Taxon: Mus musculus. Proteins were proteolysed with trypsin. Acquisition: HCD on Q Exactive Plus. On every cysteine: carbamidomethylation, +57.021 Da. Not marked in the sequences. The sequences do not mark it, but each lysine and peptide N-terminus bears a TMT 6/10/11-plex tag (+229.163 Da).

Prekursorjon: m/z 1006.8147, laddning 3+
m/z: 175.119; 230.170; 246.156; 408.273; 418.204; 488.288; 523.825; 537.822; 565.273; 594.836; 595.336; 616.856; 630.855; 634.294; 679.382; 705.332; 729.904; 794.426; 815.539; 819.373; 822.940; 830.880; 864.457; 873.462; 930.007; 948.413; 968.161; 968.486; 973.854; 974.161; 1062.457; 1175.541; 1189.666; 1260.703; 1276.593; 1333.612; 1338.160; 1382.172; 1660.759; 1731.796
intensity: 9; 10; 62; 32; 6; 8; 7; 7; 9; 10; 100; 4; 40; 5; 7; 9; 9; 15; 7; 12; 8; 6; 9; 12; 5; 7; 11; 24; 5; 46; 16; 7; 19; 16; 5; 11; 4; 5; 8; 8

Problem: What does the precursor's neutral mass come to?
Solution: 3017.422 Da, i.e. (m/z − 1.00728) × 3.

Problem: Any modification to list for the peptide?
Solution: Yes. Modification(s): phosphorylation on S18.

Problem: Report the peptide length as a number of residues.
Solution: 23 amino acid residues.

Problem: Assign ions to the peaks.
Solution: 175.119 y1; 246.156 y2; 418.204 y4; 565.273 y5; 815.539 b3; 408.273 b3++; 488.288 b4++; 537.822 b5++; 1189.666 b6; 595.336 b6++; 1260.703 b7; 630.855 b7++; 679.382 b8++; 729.904 b9++; 794.426 b10++; 822.940 b11++; 873.462 b12++; 930.007 b13++; 634.294 y6-H3PO4; 705.332 y7-H3PO4; 819.373 y8-H3PO4; 948.413 y9-H3PO4; 1062.457 y10-H3PO4; 1175.541 y11-H3PO4; 1276.593 y12-H3PO4; 1333.612 y13-H3PO4; 1660.759 y16-H3PO4; 830.880 y16-H3PO4++; 1731.796 y17-H3PO4; 864.457 b12-H2O++; 1338.160 b21-H3PO4++; 974.161 parent-H3PO4+++; 230.170 cleaved tag

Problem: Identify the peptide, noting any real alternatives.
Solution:
1) IKDCVDAPTEGTLNENAS[+79.9663]FGDAR (prob. 99%)

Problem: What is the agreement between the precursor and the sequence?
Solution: Error +0.5 ppm vs. calculated m/z 1006.8142.

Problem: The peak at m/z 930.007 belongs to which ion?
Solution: The peak at m/z 930.007 belongs to b13++, i.e. the first 13 residues (IKDCVDAPTEGTL), charge 2+.

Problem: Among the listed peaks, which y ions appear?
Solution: y1, y2, y4 and y5.